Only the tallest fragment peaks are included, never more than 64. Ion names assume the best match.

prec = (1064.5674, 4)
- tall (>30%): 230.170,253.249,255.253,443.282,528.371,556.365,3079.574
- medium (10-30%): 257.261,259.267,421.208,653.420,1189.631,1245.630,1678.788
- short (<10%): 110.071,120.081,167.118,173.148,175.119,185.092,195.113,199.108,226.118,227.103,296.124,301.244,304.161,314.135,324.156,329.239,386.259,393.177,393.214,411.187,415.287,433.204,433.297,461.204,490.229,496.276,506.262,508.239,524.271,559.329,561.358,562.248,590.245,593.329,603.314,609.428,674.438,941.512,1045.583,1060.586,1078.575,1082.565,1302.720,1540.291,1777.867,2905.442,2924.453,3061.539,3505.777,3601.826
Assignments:
- 175.119: y1
- 304.161: y2
- 433.204: y3
- 562.248: y4
- 1082.565: y6
- 1245.630: y7
- 1678.788: y11
- 1777.867: y12
- 3079.574: y21
- 1540.291: y21++
- 3505.777: y25
- 329.239: b1
- 386.259: b2
- 443.282: b3
- 556.365: b4
- 653.420: b5
- 3061.539: y21-H2O
- 1045.583: b9-H2O
- 301.244: a1
- 415.287: a3
- 528.371: a4
- 167.118: internal-PP-CO
- 185.092: internal-PS
- 195.113: internal-PP
- 199.108: internal-PE-CO
- 227.103: internal-PE
- 296.124: internal-PES-H2O
- 314.135: internal-PES
- 324.156: internal-PPE
- 411.187: internal-PPES
- 421.208: internal-PPPE
- 461.204: internal-PSFE
- 508.239: internal-PPPES
- 524.271: internal-PPESL
- 590.245: internal-PSFEE
- 120.081: immonium F
- 230.170: intact tag
Possible peptides:
#1 [TMT6plex]-VGGIPPPESLPSFEEIK[TMT6plex]EIVGFNDYYK[TMT6plex]EEER: 99%
Modifications: a TMT 6/10/11-plex tag on the N-terminus, a TMT 6/10/11-plex tag on K17 and a TMT 6/10/11-plex tag on K27
Error: +1.4 ppm
Explained intensity: 68%
Bonds covered: 15 of 30
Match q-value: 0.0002
Species: Pisum sativum
Order taken from the database: P7-L10, P11-I19, G21-D24, Y26-K27

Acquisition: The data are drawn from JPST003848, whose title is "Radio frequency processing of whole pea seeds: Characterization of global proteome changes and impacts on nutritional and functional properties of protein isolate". Species: Lathyrus oleraceus subsp. oleraceus. Conditions of this sample: material: seed protein isolate. Digestion: trypsin. Instrument | Q Exactive.